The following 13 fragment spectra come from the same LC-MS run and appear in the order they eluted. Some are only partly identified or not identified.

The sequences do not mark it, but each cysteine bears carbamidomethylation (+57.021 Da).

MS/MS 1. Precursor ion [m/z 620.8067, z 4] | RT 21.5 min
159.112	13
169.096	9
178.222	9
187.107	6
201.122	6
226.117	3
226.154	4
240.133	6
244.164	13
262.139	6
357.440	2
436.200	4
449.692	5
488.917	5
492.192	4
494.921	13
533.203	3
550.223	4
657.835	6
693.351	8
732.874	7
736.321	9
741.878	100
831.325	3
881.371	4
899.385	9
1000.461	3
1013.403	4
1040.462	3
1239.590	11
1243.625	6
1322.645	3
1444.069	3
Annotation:
244.16: y2
1243.63: y11
657.84: y12(2+)
693.35: y13(2+)
741.88: y14(2+)
494.92: y14(3+)
187.11: b2
736.32: b7
899.39: b8
226.15: y2-H2O
732.87: y14-H2O(2+)
169.10: b2-H2O
881.37: b8-H2O
159.11: a2
240.13: PAA internal
Possible peptides:
1. SVYTGNNYVPAAPESSDREAKPK (confidence 90%)

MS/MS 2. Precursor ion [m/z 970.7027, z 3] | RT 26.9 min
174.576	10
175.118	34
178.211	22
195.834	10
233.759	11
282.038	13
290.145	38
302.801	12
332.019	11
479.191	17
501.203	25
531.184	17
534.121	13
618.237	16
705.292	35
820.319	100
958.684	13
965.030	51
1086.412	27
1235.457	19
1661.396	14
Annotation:
175.12: y1
290.15: y2
1235.46: y9
618.24: y9(2+)
501.20: b4
705.29: b6
820.32: b7
479.19: b8(2+)
1086.41: b9
965.03: parent-NH3(3+)
531.18: DDHY internal
Possible peptides:
1. NRDDGFDHEPFDDDHYDDHYDDR (confidence 90%)

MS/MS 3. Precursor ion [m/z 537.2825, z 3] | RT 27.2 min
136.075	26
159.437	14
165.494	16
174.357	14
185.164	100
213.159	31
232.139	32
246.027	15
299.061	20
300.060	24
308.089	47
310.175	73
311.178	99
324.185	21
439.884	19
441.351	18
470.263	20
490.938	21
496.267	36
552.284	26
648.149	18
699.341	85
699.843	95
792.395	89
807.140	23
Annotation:
232.14: y2
792.40: y7
496.27: y9(2+)
699.34: y12(2+)
213.16: b2
185.16: a2
136.08: immonium Y
699.84: y12(2+) 13C
Possible peptides:
1. LVYNEAKANFVEGR (confidence 90%)

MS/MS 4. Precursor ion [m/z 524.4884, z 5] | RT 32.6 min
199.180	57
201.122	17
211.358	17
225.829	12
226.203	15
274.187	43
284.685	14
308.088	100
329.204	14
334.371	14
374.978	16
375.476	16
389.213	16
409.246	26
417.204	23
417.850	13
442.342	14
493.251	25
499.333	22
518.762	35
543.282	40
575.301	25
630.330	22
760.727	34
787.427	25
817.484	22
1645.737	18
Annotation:
274.19: y2
499.33: y4
329.20: y6(2+)
543.28: y10(2+)
199.18: a2
Possible peptides:
1. LLLSETALNKHLAEPTDDSAPKVR (confidence 60%)

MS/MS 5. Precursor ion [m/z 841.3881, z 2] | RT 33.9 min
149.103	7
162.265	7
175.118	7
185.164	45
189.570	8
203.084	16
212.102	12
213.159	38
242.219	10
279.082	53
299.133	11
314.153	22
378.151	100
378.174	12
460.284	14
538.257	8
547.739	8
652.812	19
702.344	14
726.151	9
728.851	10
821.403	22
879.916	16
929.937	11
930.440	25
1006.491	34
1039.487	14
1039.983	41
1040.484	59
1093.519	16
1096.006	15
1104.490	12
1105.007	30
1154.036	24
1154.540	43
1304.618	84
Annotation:
175.12: y1
460.28: y4
1006.49: y10
1093.52: y11
1304.62: y13
652.81: y13(2+)
702.34: y14(2+)
279.08: b2
378.15: b3
538.26: y11-H2O(2+)
314.15: b3-CH4SO
212.10: PN internal
299.13: PNS internal
Possible peptides:
1. M(+15.99)MVPNSPGGGYDLTAR (confidence 50%)
2. MM(+15.99)VPNSPGGGYDLTAR (confidence 40%)
These differ only in where the modification sits.

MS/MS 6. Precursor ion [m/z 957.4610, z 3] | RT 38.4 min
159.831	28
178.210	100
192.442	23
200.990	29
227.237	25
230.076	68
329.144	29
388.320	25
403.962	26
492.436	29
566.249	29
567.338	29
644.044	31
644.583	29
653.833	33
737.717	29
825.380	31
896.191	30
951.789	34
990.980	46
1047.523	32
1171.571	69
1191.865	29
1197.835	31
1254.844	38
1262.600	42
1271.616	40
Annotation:
653.83: y12(2+)
990.98: y19(2+)
1047.52: y20(2+)
1171.57: y22(2+)
1271.62: y24(2+)
230.08: b3
329.14: b4
1262.60: y24-H2O(2+)
951.79: parent-NH3(3+)
Possible peptides:
1. DGGVEATFISADGTKDPEFVKQAGESSK (confidence 60%)

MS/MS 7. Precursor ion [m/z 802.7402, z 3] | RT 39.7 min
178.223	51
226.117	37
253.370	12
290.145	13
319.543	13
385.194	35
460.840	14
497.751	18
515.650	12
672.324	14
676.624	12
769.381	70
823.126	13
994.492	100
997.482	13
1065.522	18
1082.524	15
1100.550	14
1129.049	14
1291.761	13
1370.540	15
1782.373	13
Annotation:
290.15: y2
672.32: y6
769.38: y7
385.19: y7(2+)
994.49: y9
497.75: y9(2+)
1065.52: y10
1082.52: b11-H2O
226.12: PQ internal
Possible peptides:
1. EAFDKNLGPAGIQAPQPPAVDRD (confidence 90%)

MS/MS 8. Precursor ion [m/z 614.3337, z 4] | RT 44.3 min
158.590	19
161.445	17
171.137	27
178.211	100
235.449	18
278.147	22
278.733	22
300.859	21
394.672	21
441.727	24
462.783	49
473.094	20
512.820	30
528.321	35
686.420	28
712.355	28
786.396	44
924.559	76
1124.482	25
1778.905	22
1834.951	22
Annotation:
528.32: y4
924.56: y8
462.78: y8(2+)
Possible peptides:
1. AAAAWKDGVFADEVVPVSIPQRK (confidence 60%)

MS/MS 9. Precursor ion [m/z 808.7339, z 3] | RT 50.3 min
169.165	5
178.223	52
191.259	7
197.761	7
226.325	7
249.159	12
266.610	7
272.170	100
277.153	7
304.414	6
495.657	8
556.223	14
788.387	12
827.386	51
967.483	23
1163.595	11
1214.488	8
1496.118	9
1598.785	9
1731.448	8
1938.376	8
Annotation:
272.17: y2
827.39: y7
277.15: b2
967.48: b7
1163.60: b9
249.16: a2
556.22: PDDLD internal
Possible peptides:
1. IYYERIEPVAESFPDDLDPR (confidence 90%)

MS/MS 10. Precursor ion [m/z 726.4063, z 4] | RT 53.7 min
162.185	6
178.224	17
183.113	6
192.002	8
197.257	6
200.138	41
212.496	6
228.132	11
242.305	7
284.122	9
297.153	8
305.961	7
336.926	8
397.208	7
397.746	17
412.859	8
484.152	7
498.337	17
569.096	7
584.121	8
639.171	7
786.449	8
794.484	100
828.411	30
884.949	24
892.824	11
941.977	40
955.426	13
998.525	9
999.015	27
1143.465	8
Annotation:
498.34: y4
794.48: y7
397.75: y7(2+)
228.13: b2
884.95: b17(2+)
941.98: b18(2+)
200.14: a2
284.12: PAD internal
297.15: PAQ internal
397.21: IPAD internal
Possible peptides:
1. NIPADIKVYPSAGHSFANILPAQPLLR (confidence 60%)

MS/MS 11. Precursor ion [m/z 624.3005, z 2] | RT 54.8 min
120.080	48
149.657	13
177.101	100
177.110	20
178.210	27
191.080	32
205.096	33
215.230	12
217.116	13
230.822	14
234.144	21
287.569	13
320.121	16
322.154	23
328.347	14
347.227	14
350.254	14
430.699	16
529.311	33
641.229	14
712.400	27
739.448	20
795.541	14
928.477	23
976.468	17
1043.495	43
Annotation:
234.14: y2
347.23: y3
712.40: y6
928.48: y8
1043.50: y9
205.10: b2
320.12: b3
217.12: y2-NH3
177.10: a2
120.08: immonium F
Possible peptides:
1. GFDSEFFALSK (confidence 99%)

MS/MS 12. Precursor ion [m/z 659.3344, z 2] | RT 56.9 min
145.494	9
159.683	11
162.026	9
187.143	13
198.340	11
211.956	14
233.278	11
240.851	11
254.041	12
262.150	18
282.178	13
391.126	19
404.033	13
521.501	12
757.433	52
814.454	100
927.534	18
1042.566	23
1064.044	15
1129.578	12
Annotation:
262.15: y2
757.43: y6
814.45: y7
927.53: y8
1042.57: y9
391.13: b4
Possible peptides:
1. SGMDLGPWLVSR (confidence 90%)

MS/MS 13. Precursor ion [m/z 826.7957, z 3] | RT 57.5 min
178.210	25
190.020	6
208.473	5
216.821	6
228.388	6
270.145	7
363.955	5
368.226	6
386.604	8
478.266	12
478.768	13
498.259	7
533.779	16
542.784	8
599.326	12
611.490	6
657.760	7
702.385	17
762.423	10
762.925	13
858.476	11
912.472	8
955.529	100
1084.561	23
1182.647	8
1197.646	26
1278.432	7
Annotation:
702.39: y8
858.48: y10
955.53: y11
478.27: y11(2+)
1182.65: y13
912.47: b8
1084.56: b10
542.78: b10(2+)
1197.65: b11
599.33: b11(2+)
762.42: b14(2+)
498.26: b9-H2O(2+)
533.78: b10-H2O(2+)
478.77: y11(2+) 13C
762.93: b14(2+) 13C
Possible peptides:
1. RIELGEVDTALVNLPGVSAGAAAVR (confidence 90%)

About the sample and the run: The sample was obtained from Mycolicibacterium smegmatis. Experimental condition: material: cells; genotype: wild type (untagged); time: stationary phase (24 h); medium: Middlebrook 7H9 with 0.2% glycerol and 0.05% Tween 80; extract: anti-FLAG immunoprecipitation eluate. The peptides result from digestion with trypsin. Mass spectrometer: Orbitrap Fusion Lumos. Fragmentation method: HCD.